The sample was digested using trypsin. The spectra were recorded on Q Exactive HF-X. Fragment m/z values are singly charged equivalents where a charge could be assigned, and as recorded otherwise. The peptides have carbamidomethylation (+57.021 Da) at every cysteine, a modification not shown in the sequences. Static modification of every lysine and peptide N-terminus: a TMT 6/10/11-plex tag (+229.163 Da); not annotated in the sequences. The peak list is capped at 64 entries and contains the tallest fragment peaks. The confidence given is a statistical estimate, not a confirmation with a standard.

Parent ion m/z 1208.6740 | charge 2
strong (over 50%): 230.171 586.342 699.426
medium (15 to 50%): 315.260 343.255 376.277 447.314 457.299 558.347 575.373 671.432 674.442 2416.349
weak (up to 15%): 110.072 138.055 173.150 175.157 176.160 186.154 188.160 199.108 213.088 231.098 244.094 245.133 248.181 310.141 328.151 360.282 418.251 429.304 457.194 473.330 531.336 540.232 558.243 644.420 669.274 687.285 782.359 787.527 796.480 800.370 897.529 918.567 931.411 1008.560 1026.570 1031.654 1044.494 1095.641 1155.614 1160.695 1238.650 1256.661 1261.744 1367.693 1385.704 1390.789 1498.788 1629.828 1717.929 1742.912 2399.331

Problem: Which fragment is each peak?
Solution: 586.342 = b3; 230.171 = cleaved tag; 699.426 = b4; 558.347 = a3; 376.277 = y1; 343.255 = b1; 575.373 = y3; 447.314 = y2; 674.442 = y4; 457.299 = b2; 315.260 = a1; 671.432 = a4; 2416.349 = precursor; 918.567 = y6; 1717.929 = y13; 1385.704 = b10; 787.527 = y5; 457.194 = internal PTEE; 687.285 = internal PTEETE; 1155.614 = b8; 1026.570 = b7; 1367.693 = b10-H2O; 1498.788 = b11; 1238.650 = b9-H2O; 1629.828 = b12; 1256.661 = b9; 1031.654 = y7; 897.529 = b6; 310.141 = internal PTE-H2O; 328.151 = internal PTE; 1261.744 = y9; 558.243 = internal PTEET; 244.094 = internal NE; 429.304 = a2; 231.098 = internal TE; 1008.560 = b7-H2O; 213.088 = internal TE-H2O; 1160.695 = y8; 199.108 = internal PT; 796.480 = b5; 1390.789 = y10; 1742.912 = b13; 245.133 = internal IM

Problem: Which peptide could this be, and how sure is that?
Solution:
1) INELPTEETEIMIVQAK | almost certain, 99%

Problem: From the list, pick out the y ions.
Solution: y1, y2, y3, y4, y5, y6, y7, y8, y9, y10 and y13.